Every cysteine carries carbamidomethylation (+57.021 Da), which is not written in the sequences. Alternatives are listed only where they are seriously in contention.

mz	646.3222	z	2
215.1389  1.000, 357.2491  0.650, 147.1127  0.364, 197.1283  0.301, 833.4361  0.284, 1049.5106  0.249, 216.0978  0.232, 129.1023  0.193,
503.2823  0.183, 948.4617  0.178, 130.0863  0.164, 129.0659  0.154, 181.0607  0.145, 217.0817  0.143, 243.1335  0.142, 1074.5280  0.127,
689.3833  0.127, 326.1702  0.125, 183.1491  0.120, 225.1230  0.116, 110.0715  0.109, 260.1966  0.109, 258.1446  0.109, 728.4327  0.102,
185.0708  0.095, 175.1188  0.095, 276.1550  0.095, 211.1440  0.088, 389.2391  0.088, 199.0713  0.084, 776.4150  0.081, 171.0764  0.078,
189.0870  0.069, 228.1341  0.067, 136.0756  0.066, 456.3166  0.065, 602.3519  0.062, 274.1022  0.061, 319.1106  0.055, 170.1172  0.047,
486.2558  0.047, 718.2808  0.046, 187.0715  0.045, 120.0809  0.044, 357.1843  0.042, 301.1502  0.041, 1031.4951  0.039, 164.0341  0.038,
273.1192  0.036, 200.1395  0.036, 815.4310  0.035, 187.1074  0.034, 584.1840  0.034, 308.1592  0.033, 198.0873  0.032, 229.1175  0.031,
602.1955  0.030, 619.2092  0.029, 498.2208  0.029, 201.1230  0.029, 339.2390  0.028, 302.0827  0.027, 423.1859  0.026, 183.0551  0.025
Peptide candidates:
  EITDGSSVNLEK, probability 0.99
Molecular formula: C53H90N14O23
Precursor error: -0.4 ppm
Explained intensity: 57%
Bonds covered: 10 of 11
Protein: Anillin isoform X1 (LOC118277085, A0A9R0EQY1)
Protein positions: 166-177
Protein's organism: Spodoptera frugiperda
Observed mass: 1290.630 Da
Stretches of unproven order: E1-I2
Explained peaks:
* 147.11 = y1 +K
* 276.16 = y2 +E
* 389.24 = y3 +L
* 503.28 = y4 +N
* 602.35 = y5 +V
* 689.38 = y6 +S
* 776.42 = y7 +S
* 833.44 = y8 +G
* 948.46 = y9 +D
* 1049.51 = y10 +T
* 243.13 = b2 +EI
* 129.10 = y1-H2O
* 130.09 = y1-NH3
* 258.14 = y2-H2O
* 486.26 = y4-NH3
* 815.43 = y8-H2O
* 1031.50 = y10-H2O
* 225.12 = b2-H2O
* 326.17 = b3-H2O
* 498.22 = b5-H2O
* 215.14 = a2
* 187.11 = int. SV
* 189.09 = int. TD-CO
* 199.07 = int. TD-H2O
* 200.14 = int. NL-CO
* 217.08 = int. TD
* 228.13 = int. NL
* 274.10 = int. TDG
* 301.15 = int. SVN

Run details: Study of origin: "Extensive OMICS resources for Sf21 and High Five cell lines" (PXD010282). The study covers Spodoptera frugiperda and Trichoplusia ni. Recorded for this sample: strain: Sf21; material: cells; extract: tryptic peptides, high pH reversed-phase prefractionated; method: MaxQuant Andromeda peak list, HCD FTMS. The digestion used trypsin. Note that fragments of known charge are reported as if singly charged.